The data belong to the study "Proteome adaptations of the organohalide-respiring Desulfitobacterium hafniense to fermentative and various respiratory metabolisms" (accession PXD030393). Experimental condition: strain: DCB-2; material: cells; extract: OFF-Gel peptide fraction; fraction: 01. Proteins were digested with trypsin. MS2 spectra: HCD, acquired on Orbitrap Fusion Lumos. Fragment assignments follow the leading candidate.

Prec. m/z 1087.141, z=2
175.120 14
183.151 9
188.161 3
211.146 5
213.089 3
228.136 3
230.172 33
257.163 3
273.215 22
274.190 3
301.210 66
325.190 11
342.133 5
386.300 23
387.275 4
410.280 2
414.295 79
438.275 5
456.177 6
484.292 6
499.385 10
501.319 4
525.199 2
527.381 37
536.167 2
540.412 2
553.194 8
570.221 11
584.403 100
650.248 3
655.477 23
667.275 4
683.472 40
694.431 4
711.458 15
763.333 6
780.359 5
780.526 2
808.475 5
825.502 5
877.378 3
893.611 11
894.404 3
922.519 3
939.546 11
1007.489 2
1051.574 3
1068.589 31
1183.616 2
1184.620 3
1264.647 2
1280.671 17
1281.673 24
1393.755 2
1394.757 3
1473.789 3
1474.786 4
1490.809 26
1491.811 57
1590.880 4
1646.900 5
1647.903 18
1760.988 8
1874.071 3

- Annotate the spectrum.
  175.120 -> y1 +R | 274.190 -> y2 +V | 387.275 -> y3 +I | 501.319 -> y4 +N | 711.458 -> y6 +PI | 825.502 -> y7 +N | 939.546 -> y8 +N | 1068.589 -> y9 +E | 1183.616 -> y10 +D | 1280.671 -> y11 +P | 1393.755 -> y12 +I | 1490.809 -> y13 +P | 1646.900 -> y15 +GV | 301.210 -> b1 +[TMT6plex]-A | 414.295 -> b2 +L | 527.381 -> b3 +I | 584.403 -> b4 +G | 683.472 -> b5 +V | 780.526 -> b6 +P | 893.611 -> b7 +I | 257.163 -> y2-NH3 | 484.292 -> y4-NH3 | 694.431 -> y6-NH3 | 808.475 -> y7-NH3 | 922.519 -> y8-NH3 | 1473.789 -> y13-NH3 | 273.215 -> a1 | 386.300 -> a2 | 499.385 -> a3 | 655.477 -> a5 | 183.151 -> internal PI-CO | 211.146 -> internal PI | 213.089 -> internal PD | 228.136 -> internal IN | 325.190 -> internal NPI | 342.133 -> internal PDE | 438.275 -> internal PINI | 456.177 -> internal PDEN | 570.221 -> internal PDENN | 667.275 -> internal PDENNP | 230.172 -> tag ion | 1184.620 -> y10 isotope | 1281.673 -> y11 isotope | 1394.757 -> y12 isotope | 1474.786 -> y13-NH3 isotope

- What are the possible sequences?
  1) [TMT6plex]-ALIGVPIPDENNPINIVR, 0.99

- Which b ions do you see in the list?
  b1, b2, b3, b4, b5, b6 and b7.